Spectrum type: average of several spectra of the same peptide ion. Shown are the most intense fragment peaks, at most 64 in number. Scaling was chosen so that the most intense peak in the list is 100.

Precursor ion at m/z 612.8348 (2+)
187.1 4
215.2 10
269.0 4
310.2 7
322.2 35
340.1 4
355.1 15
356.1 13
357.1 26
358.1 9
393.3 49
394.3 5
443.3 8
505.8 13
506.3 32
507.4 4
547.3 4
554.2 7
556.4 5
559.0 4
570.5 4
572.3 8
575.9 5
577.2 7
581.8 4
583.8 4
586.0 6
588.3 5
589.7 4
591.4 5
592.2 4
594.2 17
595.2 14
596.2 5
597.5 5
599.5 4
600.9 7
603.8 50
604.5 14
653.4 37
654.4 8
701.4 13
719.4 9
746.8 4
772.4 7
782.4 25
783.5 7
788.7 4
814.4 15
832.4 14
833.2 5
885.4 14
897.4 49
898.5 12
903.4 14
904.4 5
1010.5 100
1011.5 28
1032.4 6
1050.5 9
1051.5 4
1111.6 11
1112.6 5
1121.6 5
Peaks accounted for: 322.2 y(2) +FR | 393.3 y(3) +A | 506.3 y(4) +L | 653.4 y(5) +F | 782.4 y(6) +E | 897.4 y(7) +D | 1010.5 y(8) +L | 505.8 y(8)^2 | 1111.6 y(9) +T | 556.4 y(9)^2 | 215.2 b(2) +IT | 443.3 b(4) +LD | 572.3 b(5) +E | 719.4 b(6) +F | 832.4 b(7) +L | 903.4 b(8) +A | 1050.5 b(9) +F | 310.2 b(3)-H2O | 554.2 b(5)-H2O | 701.4 b(6)-H2O | 814.4 b(7)-H2O | 885.4 b(8)-H2O | 187.1 a(2) | 603.8 precursor-H2O^2 | 394.3 y(3) isotope | 507.4 y(4) isotope | 654.4 y(5) isotope | 783.5 y(6) isotope | 898.5 y(7) isotope | 904.4 b(8) isotope | 1011.5 y(8) isotope | 1051.5 b(9) isotope | 1112.6 y(9) isotope
Leading candidate: ITLDEFLAFR
Conf.: almost certain
Elemental formula: C58H89N13O16
Matched intensity: 74%
Bond coverage: 9 of 9
Protein match: Uncharacterized calcium-binding protein C613.03 (SPCC613.03, O74903)

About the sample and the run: Species: Schizosaccharomyces pombe. Fragment ions were generated by CID. Fragments were measured at unit resolution, so match them within 0.5 m/z.